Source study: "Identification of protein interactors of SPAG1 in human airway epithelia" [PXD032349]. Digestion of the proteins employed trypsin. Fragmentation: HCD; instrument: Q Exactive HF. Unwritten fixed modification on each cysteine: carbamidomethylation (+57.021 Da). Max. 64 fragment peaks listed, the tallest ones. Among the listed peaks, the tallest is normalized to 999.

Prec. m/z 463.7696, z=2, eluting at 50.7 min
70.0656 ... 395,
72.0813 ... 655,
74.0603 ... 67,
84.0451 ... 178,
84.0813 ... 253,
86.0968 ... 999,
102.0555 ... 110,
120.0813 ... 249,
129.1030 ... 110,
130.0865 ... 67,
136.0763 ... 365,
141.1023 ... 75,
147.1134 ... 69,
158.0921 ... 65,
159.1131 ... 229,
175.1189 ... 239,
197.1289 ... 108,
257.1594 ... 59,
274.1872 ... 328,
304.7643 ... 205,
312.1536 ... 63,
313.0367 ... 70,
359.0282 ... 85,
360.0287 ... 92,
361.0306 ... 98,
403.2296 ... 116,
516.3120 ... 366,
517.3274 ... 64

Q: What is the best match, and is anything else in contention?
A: [Gln->pyro-Glu]-QLSVLEVR (confident)

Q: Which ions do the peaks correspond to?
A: 72.08 = V immonium; 84.05 = a1; 86.10 = L/I immonium; 102.06 = E immonium; 158.09 = y1-NH3; 175.12 = y1; 197.13 = a2; 257.16 = y2-NH3; 274.19 = y2; 312.15 = b3; 403.23 = y3; 516.31 = y4